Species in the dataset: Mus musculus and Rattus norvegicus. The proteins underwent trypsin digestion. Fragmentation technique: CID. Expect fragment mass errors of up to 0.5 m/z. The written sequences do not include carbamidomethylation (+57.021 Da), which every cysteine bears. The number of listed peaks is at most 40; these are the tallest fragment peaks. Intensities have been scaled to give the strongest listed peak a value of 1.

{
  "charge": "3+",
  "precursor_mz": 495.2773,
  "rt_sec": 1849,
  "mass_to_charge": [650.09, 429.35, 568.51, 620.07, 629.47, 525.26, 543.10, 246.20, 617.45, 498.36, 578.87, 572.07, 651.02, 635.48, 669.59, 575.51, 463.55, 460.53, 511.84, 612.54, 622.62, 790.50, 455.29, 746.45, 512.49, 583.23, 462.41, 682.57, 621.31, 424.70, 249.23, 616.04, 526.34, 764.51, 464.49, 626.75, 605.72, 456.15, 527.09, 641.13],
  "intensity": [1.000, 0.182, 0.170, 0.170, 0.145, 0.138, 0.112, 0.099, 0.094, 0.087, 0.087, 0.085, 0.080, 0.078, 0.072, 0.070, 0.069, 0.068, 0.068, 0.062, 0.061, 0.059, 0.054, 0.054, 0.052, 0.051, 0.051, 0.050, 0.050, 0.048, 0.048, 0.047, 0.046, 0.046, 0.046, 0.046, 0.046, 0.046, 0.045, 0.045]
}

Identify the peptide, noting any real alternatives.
{"GKYLLYEKNEVK": "99%"}

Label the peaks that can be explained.
y2 at 246.20 | y5 at 617.45 | y6 at 746.45 | y7²⁺ at 455.29 | y8²⁺ at 511.84 | y9²⁺ at 568.51 | y10²⁺ at 650.09 | b4 at 462.41 | b5 at 575.51 | b8²⁺ at 498.36 | b10²⁺ at 620.07 | b11²⁺ at 669.59

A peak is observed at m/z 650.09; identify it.
m/z 650.09 represents y10²⁺, namely the last 10 residues (YLLYEKNEVK), charge 2+.

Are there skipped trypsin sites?
2, on the C-terminal side of K2 and K8.

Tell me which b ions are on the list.
b4, b5, b8, b10 and b11.

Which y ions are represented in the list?
y2, y5, y6, y7, y8, y9 and y10.